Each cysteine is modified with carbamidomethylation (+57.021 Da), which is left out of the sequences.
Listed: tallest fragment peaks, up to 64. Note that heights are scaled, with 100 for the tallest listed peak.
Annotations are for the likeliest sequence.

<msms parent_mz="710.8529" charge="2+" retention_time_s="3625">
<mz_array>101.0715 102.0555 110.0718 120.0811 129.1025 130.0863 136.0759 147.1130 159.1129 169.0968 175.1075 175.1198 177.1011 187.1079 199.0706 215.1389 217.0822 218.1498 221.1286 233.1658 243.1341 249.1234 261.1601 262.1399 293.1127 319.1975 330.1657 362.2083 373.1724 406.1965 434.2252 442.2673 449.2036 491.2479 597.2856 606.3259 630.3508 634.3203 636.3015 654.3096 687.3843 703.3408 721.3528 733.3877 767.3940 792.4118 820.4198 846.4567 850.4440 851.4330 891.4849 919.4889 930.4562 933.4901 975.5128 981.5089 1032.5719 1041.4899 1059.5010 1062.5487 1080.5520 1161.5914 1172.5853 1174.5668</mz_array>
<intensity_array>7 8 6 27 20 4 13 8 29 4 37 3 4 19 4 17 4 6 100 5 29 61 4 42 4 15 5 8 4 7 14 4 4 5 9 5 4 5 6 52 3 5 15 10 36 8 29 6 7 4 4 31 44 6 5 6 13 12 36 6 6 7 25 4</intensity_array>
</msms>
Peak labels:
147.1130: y1 +K
218.1498: y2 +A
319.1975: y3 +T
434.2252: y4 +D
597.2856: y5 +Y
930.4562: y8 +YLG
1059.5010: y9 +E
1172.5853: y10 +I
249.1234: b2 +TF
362.2083: b3 +I
491.2479: b4 +E
654.3096: b5 +Y
767.3940: b6 +L
129.1025: y1-18
130.0863: y1-17
1041.4899: y9-18
636.3015: b5-18
221.1286: a2
199.0706: internal DT-18
215.1389: internal IE-28
217.0822: internal DT
233.1658: internal FI-28
243.1341: internal IE
261.1601: internal FI
293.1127: internal EY
406.1965: internal IEY
449.2036: internal LGYD
102.0555: E immonium
120.0811: F immonium
136.0759: Y immonium
Proposed peptides:
* TFIEYLGYDTAK | firm, 99%
Modified residues: none; Chemical formula: C67H97N13O21; Calculated mass: 1419.6922 Da; Bonds covered: 10 of 11; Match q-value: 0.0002; Protein match: Mitochondrial thiamine pyrophosphate carrier 1 (MIR1, Q5AP79); Location: 100-111; Organism: Candida albicans; Observed mass: 1419.691 Da; Order taken from the database: T1-F2

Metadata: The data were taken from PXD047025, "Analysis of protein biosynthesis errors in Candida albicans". The sample material stems from Candida albicans. Recorded for this sample: strain: T0; genotype: wild type; material: cells; medium: YPD; time: exponential phase (OD 1.0-1.5). Protease: trypsin. Spectra were acquired on Q Exactive.